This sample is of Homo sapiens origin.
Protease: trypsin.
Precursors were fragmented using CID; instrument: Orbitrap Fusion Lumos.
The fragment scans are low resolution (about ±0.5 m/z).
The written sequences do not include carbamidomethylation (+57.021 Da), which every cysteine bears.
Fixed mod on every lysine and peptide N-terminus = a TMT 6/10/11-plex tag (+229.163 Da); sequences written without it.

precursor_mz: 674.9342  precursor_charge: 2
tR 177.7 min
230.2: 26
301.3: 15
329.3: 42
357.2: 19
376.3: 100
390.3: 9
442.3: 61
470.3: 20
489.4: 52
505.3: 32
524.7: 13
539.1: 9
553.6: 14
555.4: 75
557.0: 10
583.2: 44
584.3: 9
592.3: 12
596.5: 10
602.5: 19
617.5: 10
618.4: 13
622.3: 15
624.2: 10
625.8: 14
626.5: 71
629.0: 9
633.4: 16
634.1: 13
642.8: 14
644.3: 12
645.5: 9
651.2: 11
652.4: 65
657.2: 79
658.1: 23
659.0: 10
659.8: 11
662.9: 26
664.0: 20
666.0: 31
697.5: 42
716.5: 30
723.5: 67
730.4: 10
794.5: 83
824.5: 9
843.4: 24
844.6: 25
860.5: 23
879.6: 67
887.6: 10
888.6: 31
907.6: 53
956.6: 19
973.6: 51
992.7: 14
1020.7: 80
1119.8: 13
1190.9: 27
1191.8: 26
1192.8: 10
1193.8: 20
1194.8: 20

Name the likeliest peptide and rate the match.
1. VLLAAFEK [confident]

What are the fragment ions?
301.3 = a1, 329.3 = b1, 376.3 = y1, 442.3 = b2, 505.3 = y2, 555.4 = b3, 626.5 = b4, 652.4 = y3, 666.0 = parent-H2O^2, 697.5 = b5, 723.5 = y4, 794.5 = y5, 844.6 = b6, 907.6 = y6, 973.6 = b7, 1020.7 = y7

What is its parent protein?
E3 ubiquitin-protein ligase MGRN1 (MGRN1, O60291), residues 219 to 226.

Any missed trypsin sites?
Zero missed sites.